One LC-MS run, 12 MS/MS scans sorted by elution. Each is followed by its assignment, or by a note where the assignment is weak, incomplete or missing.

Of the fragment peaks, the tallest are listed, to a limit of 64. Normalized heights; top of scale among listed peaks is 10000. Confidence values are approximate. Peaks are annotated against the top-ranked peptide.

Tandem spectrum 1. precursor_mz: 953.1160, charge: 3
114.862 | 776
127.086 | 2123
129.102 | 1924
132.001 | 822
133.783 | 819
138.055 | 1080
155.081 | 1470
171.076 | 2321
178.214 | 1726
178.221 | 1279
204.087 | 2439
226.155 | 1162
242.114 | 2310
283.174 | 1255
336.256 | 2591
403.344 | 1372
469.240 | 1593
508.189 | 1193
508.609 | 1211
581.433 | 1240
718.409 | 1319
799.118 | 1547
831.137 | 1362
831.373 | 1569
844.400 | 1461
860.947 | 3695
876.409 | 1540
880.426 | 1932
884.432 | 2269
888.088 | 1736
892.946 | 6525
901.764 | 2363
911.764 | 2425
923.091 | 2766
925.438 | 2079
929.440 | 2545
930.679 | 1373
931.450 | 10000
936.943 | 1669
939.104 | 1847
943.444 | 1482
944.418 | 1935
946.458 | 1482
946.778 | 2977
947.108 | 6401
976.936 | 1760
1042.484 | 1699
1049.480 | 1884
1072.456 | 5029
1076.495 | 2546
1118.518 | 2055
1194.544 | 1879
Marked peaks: no assignments
ID: no confident match

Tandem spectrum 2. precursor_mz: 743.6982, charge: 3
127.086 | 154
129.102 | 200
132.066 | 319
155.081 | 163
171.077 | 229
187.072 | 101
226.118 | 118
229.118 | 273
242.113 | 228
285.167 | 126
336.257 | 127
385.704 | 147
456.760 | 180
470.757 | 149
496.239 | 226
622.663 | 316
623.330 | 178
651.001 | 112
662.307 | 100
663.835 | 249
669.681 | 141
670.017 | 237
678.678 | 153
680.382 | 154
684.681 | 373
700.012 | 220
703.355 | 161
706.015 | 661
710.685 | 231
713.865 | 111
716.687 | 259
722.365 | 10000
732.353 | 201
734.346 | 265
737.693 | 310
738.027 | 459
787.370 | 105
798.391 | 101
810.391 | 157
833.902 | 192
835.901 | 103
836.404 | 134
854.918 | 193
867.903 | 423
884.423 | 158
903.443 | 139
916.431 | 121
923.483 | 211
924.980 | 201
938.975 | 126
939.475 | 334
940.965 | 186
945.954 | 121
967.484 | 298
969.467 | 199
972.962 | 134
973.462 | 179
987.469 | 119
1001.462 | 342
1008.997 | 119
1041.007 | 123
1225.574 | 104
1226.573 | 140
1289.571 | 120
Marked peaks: no assignments
ID: unassigned

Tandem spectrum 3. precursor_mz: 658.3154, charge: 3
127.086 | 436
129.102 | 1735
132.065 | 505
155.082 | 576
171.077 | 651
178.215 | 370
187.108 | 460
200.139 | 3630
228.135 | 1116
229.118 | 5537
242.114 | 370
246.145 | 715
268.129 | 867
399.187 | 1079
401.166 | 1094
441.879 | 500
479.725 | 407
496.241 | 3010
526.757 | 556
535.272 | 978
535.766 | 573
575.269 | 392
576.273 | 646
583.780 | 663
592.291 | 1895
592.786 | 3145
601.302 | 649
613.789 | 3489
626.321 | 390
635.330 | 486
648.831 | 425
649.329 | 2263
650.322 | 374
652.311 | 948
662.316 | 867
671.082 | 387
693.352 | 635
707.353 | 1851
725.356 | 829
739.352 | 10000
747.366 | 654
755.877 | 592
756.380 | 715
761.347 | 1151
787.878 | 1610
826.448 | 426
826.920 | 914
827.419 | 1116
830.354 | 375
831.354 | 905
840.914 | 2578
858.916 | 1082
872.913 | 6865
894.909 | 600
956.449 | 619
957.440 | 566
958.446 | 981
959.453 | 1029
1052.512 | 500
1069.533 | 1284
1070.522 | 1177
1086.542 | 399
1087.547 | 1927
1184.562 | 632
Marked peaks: no assignments
ID: no confident match

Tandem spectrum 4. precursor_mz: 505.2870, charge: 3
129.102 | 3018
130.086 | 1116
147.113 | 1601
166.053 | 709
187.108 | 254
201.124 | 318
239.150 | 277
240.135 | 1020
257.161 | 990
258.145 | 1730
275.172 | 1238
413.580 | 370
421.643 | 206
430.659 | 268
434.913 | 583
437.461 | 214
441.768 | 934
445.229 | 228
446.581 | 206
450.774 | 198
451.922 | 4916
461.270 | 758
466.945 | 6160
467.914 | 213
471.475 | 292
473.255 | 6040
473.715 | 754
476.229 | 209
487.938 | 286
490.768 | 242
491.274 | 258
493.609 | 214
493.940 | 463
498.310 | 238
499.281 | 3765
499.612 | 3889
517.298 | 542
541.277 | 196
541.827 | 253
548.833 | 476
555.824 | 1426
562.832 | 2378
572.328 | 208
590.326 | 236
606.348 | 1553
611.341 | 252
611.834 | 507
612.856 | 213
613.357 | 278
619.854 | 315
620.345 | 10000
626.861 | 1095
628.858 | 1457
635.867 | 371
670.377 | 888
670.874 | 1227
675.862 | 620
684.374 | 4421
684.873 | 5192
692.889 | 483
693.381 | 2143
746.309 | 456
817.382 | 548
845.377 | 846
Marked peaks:
m/z 129.102: y1-H2O
m/z 130.086: y1-NH3
m/z 147.113: y1
m/z 187.108: a2
m/z 257.161: y2-H2O
m/z 258.145: y2-NH3
m/z 275.172: y2
m/z 441.768: b7++
m/z 466.945: y11+++
m/z 490.768: b8-NH3++
m/z 491.274: b8-NH3++ iso1
m/z 499.281: b8++
m/z 499.612: prec-NH3+++
m/z 517.298: y4
m/z 555.824: b9++
m/z 572.328: y9++
m/z 611.341: b10-H2O++
m/z 611.834: b10-NH3++
m/z 620.345: b10++
m/z 675.862: b11-NH3++
m/z 684.374: b11++
m/z 684.873: b11++ iso1
ID: DVRKRVQDLEQK, 0.98
Theoretical neutral mass: 1512.8372 Da
Error: +1.3 ppm
Explained intensity: 58%

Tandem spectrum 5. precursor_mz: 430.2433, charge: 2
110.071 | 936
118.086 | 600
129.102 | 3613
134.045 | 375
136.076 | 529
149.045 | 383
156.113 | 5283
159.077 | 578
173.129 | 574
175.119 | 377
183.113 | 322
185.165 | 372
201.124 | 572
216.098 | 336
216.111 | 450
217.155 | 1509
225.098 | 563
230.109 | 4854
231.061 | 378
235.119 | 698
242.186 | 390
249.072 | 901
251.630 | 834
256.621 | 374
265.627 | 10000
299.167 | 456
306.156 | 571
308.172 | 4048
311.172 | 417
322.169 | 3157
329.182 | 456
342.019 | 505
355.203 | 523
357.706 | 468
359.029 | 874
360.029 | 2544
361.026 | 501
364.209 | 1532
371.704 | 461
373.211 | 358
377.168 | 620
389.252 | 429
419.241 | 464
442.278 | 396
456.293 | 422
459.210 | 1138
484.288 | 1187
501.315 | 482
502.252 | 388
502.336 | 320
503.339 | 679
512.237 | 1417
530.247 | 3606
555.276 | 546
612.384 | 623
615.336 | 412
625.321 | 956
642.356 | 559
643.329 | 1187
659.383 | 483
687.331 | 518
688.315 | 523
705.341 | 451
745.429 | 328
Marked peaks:
m/z 110.071: immonium H
m/z 118.086: y1
m/z 217.155: y2
m/z 225.098: b2
m/z 230.109: b4++
m/z 235.119: internal-PH
m/z 256.621: b5-H2O++
m/z 265.627: b5++
m/z 306.156: internal-PHA
m/z 322.169: b6++
m/z 371.704: b7++
m/z 419.241: internal-PHAI
m/z 459.210: b4
m/z 502.252: a5
m/z 512.237: b5-H2O
m/z 530.247: b5
m/z 615.336: a6
m/z 625.321: b6-H2O
m/z 643.329: b6
ID: HSPHAIVV, 0.80; or something unlisted, 0.20

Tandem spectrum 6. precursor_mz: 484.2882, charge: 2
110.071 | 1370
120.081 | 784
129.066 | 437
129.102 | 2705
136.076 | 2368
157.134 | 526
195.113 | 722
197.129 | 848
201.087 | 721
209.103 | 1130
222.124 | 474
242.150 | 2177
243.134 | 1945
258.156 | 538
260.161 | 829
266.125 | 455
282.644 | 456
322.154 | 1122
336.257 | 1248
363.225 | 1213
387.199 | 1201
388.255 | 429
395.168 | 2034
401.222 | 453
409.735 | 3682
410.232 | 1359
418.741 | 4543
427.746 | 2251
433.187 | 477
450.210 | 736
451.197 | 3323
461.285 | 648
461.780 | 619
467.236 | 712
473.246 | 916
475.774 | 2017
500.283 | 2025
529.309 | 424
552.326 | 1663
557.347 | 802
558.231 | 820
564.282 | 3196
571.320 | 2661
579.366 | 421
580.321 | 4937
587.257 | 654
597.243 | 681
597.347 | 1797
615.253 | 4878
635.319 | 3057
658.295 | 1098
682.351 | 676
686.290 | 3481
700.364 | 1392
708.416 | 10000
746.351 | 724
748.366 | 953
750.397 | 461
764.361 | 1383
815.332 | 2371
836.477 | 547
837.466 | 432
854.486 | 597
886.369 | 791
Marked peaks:
m/z 242.150: y2-H2O
m/z 243.134: y2-NH3
m/z 260.161: y2
m/z 388.255: y3
m/z 409.735: b7-H2O++
m/z 410.232: b7-NH3++
m/z 418.741: b7++
m/z 450.210: b4-NH3
m/z 467.236: b4
m/z 475.774: prec-NH3++
m/z 552.326: a5
m/z 580.321: b5
m/z 708.416: b6
m/z 836.477: b7
ID: (-17.03)-QQRAIKQI, 0.80; or something unlisted, 0.20

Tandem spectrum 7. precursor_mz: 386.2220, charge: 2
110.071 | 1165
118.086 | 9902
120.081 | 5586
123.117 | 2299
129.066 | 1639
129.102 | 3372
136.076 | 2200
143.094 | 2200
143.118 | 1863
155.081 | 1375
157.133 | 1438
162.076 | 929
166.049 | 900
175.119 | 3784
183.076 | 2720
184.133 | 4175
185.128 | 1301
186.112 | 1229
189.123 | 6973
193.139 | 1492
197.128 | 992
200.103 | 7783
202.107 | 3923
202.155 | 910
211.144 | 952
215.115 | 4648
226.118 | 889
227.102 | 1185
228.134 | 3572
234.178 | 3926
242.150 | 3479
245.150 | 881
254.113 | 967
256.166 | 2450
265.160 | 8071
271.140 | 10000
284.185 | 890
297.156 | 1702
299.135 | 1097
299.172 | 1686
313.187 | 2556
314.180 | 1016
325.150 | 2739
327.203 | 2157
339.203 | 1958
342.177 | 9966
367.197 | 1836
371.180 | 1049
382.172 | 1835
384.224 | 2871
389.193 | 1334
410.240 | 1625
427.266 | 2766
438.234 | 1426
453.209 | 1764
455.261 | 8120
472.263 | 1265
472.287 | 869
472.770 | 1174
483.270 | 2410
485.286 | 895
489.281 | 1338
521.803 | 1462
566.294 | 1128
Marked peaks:
m/z 118.086: y1
m/z 183.076: b2-NH3
m/z 189.123: y2
m/z 200.103: b2
m/z 254.113: b3-NH3
m/z 256.166: internal-AAL
m/z 271.140: b3
m/z 299.172: y3-H2O
m/z 313.187: internal-ALQ
m/z 314.180: a4
m/z 325.150: b4-NH3
m/z 342.177: b4
m/z 384.224: internal-QAAL
m/z 427.266: a5
m/z 438.234: b5-NH3
m/z 455.261: b5
m/z 566.294: b6-NH3
ID: AQAALQAV, 0.55; or QALAAQGI, 0.15; or QAALAAGAV, 0.15

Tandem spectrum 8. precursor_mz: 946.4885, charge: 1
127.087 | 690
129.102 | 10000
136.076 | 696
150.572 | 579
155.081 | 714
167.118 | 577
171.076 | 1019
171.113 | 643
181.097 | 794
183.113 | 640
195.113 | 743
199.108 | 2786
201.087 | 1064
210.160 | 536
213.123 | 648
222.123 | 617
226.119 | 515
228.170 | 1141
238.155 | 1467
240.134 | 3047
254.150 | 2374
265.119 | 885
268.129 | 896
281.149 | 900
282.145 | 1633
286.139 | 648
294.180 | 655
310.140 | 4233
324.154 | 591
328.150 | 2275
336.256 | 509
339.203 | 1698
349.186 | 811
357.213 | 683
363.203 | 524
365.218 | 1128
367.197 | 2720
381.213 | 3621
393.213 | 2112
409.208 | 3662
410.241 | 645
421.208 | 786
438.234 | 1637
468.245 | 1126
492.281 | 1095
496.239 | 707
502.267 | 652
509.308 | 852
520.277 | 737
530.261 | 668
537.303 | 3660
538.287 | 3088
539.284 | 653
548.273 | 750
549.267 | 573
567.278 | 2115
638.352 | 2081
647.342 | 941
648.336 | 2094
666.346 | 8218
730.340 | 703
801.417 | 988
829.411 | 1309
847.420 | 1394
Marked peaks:
m/z 136.076: immonium Y
m/z 181.097: a2
m/z 281.149: y2
m/z 294.180: a3
m/z 381.213: a4
m/z 409.208: b4
m/z 421.208: internal-KEY
m/z 509.308: a5
m/z 520.277: b5-NH3
m/z 537.303: b5
m/z 538.287: y4
m/z 638.352: a6
m/z 648.336: b6-H2O
m/z 666.346: b6
m/z 801.417: a7
m/z 829.411: b7
ID: (-17.03)-QPLSKEYV, 0.85; or something unlisted, 0.15
Theoretical neutral mass: 945.4807 Da
Error: +0.5 ppm
Explained intensity: 35%

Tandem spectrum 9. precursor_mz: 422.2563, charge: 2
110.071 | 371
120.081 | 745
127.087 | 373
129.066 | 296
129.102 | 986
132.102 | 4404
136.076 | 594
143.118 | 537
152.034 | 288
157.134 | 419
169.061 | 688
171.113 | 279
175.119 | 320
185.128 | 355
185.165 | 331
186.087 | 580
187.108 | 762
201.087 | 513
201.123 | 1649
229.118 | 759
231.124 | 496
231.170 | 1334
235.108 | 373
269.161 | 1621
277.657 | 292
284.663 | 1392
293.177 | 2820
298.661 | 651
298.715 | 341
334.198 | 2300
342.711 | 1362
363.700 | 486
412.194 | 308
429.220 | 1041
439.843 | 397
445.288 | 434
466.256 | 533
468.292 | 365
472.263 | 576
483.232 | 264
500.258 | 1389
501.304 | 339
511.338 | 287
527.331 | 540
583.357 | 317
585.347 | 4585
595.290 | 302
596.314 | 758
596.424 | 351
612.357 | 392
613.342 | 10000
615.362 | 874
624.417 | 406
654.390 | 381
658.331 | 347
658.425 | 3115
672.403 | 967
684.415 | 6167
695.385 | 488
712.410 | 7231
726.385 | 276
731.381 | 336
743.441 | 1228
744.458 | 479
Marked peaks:
m/z 132.102: y1
m/z 157.134: internal-AL-CO
m/z 169.061: b2-NH3
m/z 185.128: internal-AL
m/z 186.087: b2
m/z 231.170: y2
m/z 298.661: b6-NH3++
m/z 412.194: b4-NH3
m/z 429.220: b4
m/z 472.263: a5
m/z 483.232: b5-NH3
m/z 500.258: b5
m/z 585.347: a6
m/z 596.314: b6-NH3
m/z 613.342: b6
m/z 658.425: y6
m/z 684.415: a7
m/z 695.385: b7-NH3
m/z 712.410: b7
ID: GQSRALVI, 0.90
Theoretical neutral mass: 842.4974 Da
Error: +0.8 ppm
Explained intensity: 60%

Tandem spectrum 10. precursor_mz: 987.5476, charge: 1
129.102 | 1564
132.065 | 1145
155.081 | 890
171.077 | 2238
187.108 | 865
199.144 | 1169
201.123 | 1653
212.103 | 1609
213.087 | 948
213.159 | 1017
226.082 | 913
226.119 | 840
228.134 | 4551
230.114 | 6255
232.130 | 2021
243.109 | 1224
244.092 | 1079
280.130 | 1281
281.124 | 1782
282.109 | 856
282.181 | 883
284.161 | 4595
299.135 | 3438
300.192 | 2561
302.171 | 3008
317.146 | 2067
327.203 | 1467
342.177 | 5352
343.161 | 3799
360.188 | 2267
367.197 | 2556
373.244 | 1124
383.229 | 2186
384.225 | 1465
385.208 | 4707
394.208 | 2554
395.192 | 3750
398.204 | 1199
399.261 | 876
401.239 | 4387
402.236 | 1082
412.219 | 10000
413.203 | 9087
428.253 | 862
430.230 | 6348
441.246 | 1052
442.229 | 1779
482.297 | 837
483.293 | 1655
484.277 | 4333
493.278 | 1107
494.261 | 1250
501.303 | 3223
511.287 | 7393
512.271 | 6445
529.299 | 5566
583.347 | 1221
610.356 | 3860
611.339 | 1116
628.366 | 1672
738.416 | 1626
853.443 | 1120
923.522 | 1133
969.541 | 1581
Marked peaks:
m/z 199.144: internal-VV
m/z 201.123: internal-SL
m/z 213.159: internal-LV
m/z 228.134: internal-VQ
m/z 230.114: b2
m/z 232.130: y2
m/z 243.109: internal-QN
m/z 282.181: internal-SLV-H2O
m/z 284.161: internal-TSL-H2O
m/z 300.192: internal-SLV
m/z 302.171: internal-TSL
m/z 317.146: b3
m/z 327.203: internal-VVQ
m/z 342.177: y3-H2O
m/z 360.188: y3
m/z 399.261: internal-SLVV
m/z 401.239: internal-TSLV
m/z 402.236: a4
m/z 412.219: b4-H2O
m/z 413.203: b4-NH3
m/z 430.230: b4
m/z 441.246: y4-H2O
m/z 442.229: y4-NH3
m/z 501.303: a5
m/z 511.287: b5-H2O
m/z 512.271: b5-NH3
m/z 529.299: b5
m/z 610.356: b6-H2O
m/z 611.339: b6-NH3
m/z 628.366: b6
m/z 738.416: b7-H2O
m/z 853.443: b8-NH3
m/z 969.541: prec-H2O
ID: QTSLVVQNV, 0.98
Theoretical neutral mass: 986.5397 Da
Error: +0.7 ppm
Explained intensity: 66%

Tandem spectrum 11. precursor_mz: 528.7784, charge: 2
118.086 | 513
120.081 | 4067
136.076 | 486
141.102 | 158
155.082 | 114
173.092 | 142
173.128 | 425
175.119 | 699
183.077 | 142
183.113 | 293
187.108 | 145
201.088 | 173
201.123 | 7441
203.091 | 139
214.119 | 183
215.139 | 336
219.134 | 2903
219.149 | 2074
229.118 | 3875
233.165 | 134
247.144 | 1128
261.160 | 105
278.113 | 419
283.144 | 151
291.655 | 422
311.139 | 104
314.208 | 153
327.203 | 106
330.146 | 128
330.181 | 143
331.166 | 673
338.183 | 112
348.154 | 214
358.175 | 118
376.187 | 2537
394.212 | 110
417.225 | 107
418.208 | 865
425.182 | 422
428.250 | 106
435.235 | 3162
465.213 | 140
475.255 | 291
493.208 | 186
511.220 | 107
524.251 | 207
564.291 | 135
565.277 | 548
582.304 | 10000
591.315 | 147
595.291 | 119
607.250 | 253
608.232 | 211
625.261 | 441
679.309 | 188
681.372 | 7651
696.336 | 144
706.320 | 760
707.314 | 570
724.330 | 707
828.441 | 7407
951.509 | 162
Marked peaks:
m/z 120.081: immonium F
m/z 136.076: immonium Y
m/z 175.119: y1
m/z 201.123: a2
m/z 219.149: internal-FV-CO
m/z 229.118: b2
m/z 233.165: internal-LF-CO
m/z 247.144: internal-FV
m/z 261.160: internal-LF
m/z 283.144: y4-NH3++
m/z 291.655: y4++
m/z 338.183: y2
m/z 358.175: b3-H2O
m/z 376.187: b3
m/z 394.212: internal-FVF
m/z 417.225: y3-H2O
m/z 418.208: y3-NH3
m/z 435.235: y3
m/z 475.255: b4
m/z 564.291: y4-H2O
m/z 565.277: y4-NH3
m/z 582.304: y4
m/z 681.372: y5
m/z 828.441: y6
ID: DLFVFPYR, 0.95
Theoretical neutral mass: 1055.5440 Da
Error: -1.7 ppm
Explained intensity: 81%

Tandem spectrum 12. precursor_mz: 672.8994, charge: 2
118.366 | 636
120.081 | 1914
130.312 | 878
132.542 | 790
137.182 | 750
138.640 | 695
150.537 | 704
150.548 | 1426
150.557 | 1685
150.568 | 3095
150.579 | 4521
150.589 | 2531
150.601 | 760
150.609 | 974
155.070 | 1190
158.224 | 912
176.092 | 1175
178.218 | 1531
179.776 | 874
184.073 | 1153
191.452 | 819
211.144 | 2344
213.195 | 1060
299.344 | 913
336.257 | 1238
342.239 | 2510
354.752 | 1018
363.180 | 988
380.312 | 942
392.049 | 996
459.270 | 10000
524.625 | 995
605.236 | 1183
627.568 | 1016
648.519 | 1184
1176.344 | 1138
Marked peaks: no assignments
ID: no reliable match

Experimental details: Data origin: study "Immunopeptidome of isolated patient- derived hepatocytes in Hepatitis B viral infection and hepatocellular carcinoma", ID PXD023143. Taxonomy: Homo sapiens. Recorded for this sample: extract: HLA-I bound peptides (immunoprecipitation). The peptides were analyzed without enzymatic digestion. Acquired on Orbitrap Fusion Lumos with HCD.